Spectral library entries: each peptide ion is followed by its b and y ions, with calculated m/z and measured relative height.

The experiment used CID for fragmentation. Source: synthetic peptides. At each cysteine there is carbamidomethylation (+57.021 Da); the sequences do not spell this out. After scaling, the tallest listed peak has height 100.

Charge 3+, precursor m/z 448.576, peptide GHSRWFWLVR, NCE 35
175.119 3 y1
195.088 11 b2
274.187 4 y2
287.179 2 y4++
312.654 3 b5++
360.713 1 y5++
386.188 12 b6++
387.271 13 y3
479.228 5 b7++
531.803 6 y7++
535.770 7 b8++
573.351 13 y4
575.319 100 y8++
585.304 3 b9++
624.300 1 b5
643.849 1 y9++
720.419 2 y5
771.369 3 b6

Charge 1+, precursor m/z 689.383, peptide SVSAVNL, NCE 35
246.145 6 y2
274.140 2 b3
345.213 36 y3
416.250 27 y4
444.245 100 b5
503.282 36 y5
558.288 46 b6
602.351 1 y6

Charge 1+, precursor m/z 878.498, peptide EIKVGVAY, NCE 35
371.229 17 b3
470.297 71 b4
508.277 30 y5
527.319 19 b5
626.387 99 b6
636.372 96 y6
697.424 100 b7
749.456 57 y7

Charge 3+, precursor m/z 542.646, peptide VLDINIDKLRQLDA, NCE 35
213.160 10 b2
328.187 2 b3
441.271 2 b4
512.805 6 b9++
593.333 4 y10++
602.326 2 y5
649.875 11 y11++
707.388 100 y12++
711.427 6 b12++
763.930 29 y13++
768.941 20 b13++

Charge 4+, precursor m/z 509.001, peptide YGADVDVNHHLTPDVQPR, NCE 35
175.119 2 y1
200.619 2 y3++
221.092 8 b2
250.153 2 y4++
272.172 23 y2
292.129 2 b3
354.861 1 y9+++
356.193 93 y6++
400.230 14 y3
407.156 13 b4
407.860 4 b11+++
438.562 1 y11+++
441.542 73 b12+++
463.259 1 y8++
471.585 12 y12+++
473.893 2 b13+++
486.215 2 b9++
499.299 24 y4
512.236 2 b14+++
531.788 2 y9++
542.950 19 y14+++
545.258 5 b15+++
554.744 7 b10++
581.292 10 y15+++
587.945 7 b16+++
600.318 3 y10++
604.971 41 y16+++
611.286 13 b11++
614.326 9 y5
620.295 2 b17+++
621.251 9 b6
623.978 76 y17+++
657.339 6 y11++
661.810 100 b12++
706.873 2 y12++
711.378 40 y6
720.320 1 b7
764.387 1 y13++
767.850 25 b14++
817.384 15 b15++
871.434 1 y15++
881.413 1 b16++

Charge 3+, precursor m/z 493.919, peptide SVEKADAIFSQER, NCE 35
175.119 2 y1
187.108 6 b2
258.145 2 b5++
260.130 8 y4++
304.162 10 y2
333.664 100 y5++
351.177 4 b7++
390.206 4 y6++
407.719 46 b8++
425.725 2 y7++
432.220 21 y3
444.245 4 b4
481.253 54 b9++
483.238 6 y8++
515.282 6 b5
518.757 4 y9++
519.252 63 y4
524.769 10 b10++
582.804 2 y10++
588.798 6 b11++
630.309 4 b6
647.325 46 y11++
653.320 4 b12++
666.321 92 y5
701.346 62 b7
814.430 69 b8
961.499 6 b9